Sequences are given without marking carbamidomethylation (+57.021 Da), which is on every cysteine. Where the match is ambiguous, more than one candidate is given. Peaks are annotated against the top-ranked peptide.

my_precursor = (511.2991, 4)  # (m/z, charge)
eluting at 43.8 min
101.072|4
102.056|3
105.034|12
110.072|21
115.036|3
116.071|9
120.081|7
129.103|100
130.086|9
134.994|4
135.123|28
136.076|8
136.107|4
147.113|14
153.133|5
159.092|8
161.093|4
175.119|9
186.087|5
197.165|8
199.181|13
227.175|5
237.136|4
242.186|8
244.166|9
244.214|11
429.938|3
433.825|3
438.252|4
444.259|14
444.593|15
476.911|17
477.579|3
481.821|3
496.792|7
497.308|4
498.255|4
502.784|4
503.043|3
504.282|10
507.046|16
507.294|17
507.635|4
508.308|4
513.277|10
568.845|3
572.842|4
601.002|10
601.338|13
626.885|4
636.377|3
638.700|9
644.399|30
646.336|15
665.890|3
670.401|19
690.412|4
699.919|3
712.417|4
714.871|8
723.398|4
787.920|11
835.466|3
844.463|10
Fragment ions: 147.113 = y1 +K, 572.842 = y9++, 665.890 = y10++ +W, 444.259 = y10+++, 723.398 = y11++ +D, 787.920 = y12++ +E, 844.463 = y13++ +I, 601.002 = y14+++ +L, 638.700 = y15+++ +I, 242.186 = b2 +KI, 129.103 = y1-H2O, 130.086 = y1-NH3, 568.845 = b9-H2O++, 507.046 = parent-NH3++++, 101.072 = imm Q, 102.056 = imm E, 159.092 = imm W, 444.593 = y10+++ isotope, 507.294 = parent-NH3++++ isotope, 601.338 = y14+++ isotope
Rank 1: KILIEDWKKAREEKQK - 99%
Precursor error: -0.5 ppm | Explained intensity: 44% | Bond coverage: 8 of 15 | Protein: Glucosidase 2 subunit beta (PRKCSH, P14314) | Position in protein: 142-157 | Organism: Homo sapiens

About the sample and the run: Species: Homo sapiens. Digestion: trypsin. Precursors were fragmented using HCD.